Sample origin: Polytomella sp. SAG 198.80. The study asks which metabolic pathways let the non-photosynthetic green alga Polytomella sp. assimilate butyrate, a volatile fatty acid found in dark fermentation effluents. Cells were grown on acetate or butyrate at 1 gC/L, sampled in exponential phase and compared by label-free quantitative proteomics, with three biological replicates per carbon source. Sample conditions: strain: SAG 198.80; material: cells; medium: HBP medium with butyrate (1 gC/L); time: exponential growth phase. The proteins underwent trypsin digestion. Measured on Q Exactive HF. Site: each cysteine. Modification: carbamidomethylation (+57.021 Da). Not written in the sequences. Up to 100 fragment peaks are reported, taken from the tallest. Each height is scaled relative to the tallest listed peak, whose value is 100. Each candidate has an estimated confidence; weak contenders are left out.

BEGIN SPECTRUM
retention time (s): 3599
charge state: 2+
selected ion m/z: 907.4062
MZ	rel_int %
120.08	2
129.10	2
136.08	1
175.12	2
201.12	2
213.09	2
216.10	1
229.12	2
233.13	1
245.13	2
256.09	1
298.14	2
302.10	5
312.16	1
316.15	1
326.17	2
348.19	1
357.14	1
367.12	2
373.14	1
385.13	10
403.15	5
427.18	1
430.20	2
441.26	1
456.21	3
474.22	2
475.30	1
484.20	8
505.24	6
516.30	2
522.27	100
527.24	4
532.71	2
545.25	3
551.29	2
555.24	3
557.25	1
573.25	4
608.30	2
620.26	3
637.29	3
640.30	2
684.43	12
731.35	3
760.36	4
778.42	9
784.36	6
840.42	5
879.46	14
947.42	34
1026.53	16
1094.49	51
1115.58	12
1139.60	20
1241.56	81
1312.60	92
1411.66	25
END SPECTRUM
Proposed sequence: N[Deamidated]GETVAFFYFDPYSR, probability 98%
Molecular formula: C86H112N18O26
Residues whose order the peaks leave open: N1-E3, P12-S14
Peak labels: 175.12 = y1+ +R, 522.27 = y4+ +PYS, 637.29 = y5+ +D, 784.36 = y6+ +F, 947.42 = y7+ +Y, 474.22 = y7++, 1094.49 = y8+ +F, 1241.56 = y9+ +F, 1312.60 = y10+ +A, 1411.66 = y11+ +V, 302.10 = b3+ +N[Deamidated]GE, 403.15 = b4+ +T, 573.25 = b6+ +VA, 245.13 = y2-NH3+, 505.24 = y4-NH3+, 620.26 = y5-NH3+, 385.13 = b4-H2O+, 484.20 = b5-H2O+, 555.24 = b6-H2O+, 545.25 = a6+, 201.12 = TV internal, 213.09 = DP internal, 120.08 = F immonium, 136.08 = Y immonium